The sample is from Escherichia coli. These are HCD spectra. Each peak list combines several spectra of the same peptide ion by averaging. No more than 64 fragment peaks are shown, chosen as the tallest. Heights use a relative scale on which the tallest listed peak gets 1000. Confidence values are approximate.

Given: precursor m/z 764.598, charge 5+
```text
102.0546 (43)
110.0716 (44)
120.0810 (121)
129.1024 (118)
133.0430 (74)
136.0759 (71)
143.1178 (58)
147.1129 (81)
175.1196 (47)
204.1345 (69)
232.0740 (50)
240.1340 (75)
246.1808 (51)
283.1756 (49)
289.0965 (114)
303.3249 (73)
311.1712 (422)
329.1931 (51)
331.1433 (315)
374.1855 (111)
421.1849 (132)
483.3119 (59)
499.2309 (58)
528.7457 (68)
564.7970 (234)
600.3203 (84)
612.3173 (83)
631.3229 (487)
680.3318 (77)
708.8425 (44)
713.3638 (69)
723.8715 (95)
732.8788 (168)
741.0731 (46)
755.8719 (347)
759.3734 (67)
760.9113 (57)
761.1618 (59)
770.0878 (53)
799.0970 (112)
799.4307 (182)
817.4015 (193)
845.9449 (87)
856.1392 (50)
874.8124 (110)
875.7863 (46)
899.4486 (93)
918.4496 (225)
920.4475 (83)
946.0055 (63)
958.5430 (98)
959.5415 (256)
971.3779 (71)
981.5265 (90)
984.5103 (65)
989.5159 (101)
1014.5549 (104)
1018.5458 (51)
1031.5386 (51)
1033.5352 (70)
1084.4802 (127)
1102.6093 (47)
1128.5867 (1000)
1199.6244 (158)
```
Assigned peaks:
110.0716 → Imm-H
120.0810 → Imm-F
175.1196 → y1
329.1931 → y3
741.0731 → y21 3+
770.0878 → y22 3+
799.0970 → y23 3+
799.4307 → y8-NH3
874.8124 → y26 3+
1014.5549 → y10
1084.4802 → b11
1102.6093 → y21-NH3 2+
Ranking:
- DGFQSNHAGGILGGISSGQQIIAHM[Oxidation]ALKPTSSITVPGR [90%]
Modified residues: oxidation on M25
Elemental formula: C164H268N50O53S
Explained intensity: 13%
Backbone bonds with an ion: 8 of 37
Source protein: Chorismate synthase (aroC, P12008)
Organism: Escherichia coli